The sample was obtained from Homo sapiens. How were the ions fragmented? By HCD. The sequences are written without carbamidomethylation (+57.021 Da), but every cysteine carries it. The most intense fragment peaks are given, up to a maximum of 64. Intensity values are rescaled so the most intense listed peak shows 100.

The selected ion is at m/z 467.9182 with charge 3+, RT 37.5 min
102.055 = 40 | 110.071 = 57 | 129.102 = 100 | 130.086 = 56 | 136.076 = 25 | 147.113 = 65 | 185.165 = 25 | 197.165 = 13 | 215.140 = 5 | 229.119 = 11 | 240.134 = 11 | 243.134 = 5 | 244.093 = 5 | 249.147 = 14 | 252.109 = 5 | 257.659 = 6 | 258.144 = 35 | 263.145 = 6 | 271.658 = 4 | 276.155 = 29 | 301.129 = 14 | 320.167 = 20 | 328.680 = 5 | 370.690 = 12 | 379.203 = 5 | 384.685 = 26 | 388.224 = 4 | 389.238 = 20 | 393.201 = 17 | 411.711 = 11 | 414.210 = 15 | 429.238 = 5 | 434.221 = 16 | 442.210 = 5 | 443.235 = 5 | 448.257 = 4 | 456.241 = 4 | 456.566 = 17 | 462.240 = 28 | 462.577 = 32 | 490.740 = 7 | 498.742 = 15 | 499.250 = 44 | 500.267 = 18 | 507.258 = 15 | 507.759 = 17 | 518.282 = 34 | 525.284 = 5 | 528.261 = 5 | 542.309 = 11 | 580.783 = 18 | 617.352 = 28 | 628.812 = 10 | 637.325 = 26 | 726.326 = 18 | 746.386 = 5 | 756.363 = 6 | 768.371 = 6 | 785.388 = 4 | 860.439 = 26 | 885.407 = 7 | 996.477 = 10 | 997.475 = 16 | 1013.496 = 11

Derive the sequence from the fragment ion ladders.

Since the precursor at m/z 467.9182 has charge 3+, its neutral mass is 1400.733 Da.

y series read C-terminus first; origin at water plus a proton (19.018):
y1 147.113: +128.095 = K
y2 276.155: +129.042 = E
y3 389.238: +113.083 = L/I
y4 518.282: +129.044 = E
y5 617.352: +99.070 = V
y6 746.386: +129.034 = E
y7 860.439: +114.053 = N
MH+ minus the last y ion: 541.30 = a stretch that the mass alone does not identify

b series, N-terminal residue first, counted from a proton (1.007):
b ion 542.309: +541.302 = a stretch that the mass alone does not identify
b ion 785.388: +243.079 = tentatively D + Q, or E + N, order unknown
b ion 1013.496: +228.108 = tentatively D + L/I, or E + V, or M + P, order unknown
End of the b ladder to MH+ - H2O: 370.23 = a stretch that the mass alone does not identify

These singly charged ions give only part of the sequence: {541.302}NEVELEK. Any L could be I.

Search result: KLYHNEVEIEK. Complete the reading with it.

541.302 = KLYH (calculated 541.301)
Peptide mass: 1400.730 Da (calculated).

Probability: 99%
Explained peaks:
ion	m/z
imm E	102.055
imm H	110.071
y1-H2O	129.102
y1-NH3	130.086
imm Y	136.076
y1	147.113
internal EI-CO	215.140
internal EV	229.119
internal EI	243.134
internal NE	244.093
internal HN	252.109
y2-H2O	258.144
b4-NH3(2+)	263.145
b4(2+)	271.658
y2	276.155
internal YH	301.129
b5-NH3(2+)	320.167
b5(2+)	328.680
b6-NH3(2+)	384.685
b3-NH3	388.224
y3	389.238
b6(2+)	393.201
b7-NH3(2+)	434.221
p-NH3(3+)	462.240
p-NH3(3+) iso1	462.577
y8-NH3(2+)	490.740
b8-NH3(2+)	498.742
y8(2+)	499.250
y4-H2O	500.267
b8(2+)	507.258
b8(2+) iso1	507.759
y4	518.282
b4-NH3	525.284
b4	542.309
y9(2+)	580.783
y5	617.352
y10-NH3(2+)	628.812
y10(2+)	637.325
y6	746.386
b6-NH3	768.371
b6	785.388
y7	860.439
b8-NH3	996.477
b8	1013.496